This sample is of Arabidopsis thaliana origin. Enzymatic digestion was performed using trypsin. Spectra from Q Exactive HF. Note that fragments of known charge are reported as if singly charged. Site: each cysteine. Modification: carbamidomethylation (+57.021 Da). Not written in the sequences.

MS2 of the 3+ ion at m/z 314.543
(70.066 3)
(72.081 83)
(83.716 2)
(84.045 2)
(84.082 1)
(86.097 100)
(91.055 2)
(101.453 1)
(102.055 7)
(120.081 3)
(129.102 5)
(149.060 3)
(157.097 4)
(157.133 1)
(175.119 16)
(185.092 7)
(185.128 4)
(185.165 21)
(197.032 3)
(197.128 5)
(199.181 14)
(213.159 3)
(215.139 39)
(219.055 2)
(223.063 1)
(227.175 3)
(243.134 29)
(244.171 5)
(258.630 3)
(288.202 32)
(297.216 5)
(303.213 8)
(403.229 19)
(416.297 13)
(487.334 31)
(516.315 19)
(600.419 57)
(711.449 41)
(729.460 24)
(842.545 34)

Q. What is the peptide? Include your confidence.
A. VLELALKR, probability 0.95

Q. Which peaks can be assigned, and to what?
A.
72.081 → immonium V
84.045 → immonium E-18
84.082 → immonium K-17
86.097 → immonium L/I
102.055 → immonium E
157.133 → internal LA-28
175.119 → y1
185.128 → internal LA
185.165 → a2
213.159 → b2
215.139 → internal LE-28
243.134 → internal LE
244.171 → y4(2+)
303.213 → y2
416.297 → y3
487.334 → y4
600.419 → y5
711.449 → y6-18
729.460 → y6
842.545 → y7

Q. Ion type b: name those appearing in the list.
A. b2.

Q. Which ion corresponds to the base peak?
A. The ion immonium L/I accounts for m/z 86.097: the immonium ion of leucine or isoleucine.

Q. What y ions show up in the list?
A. y1, y2, y3, y4, y5, y6 and y7.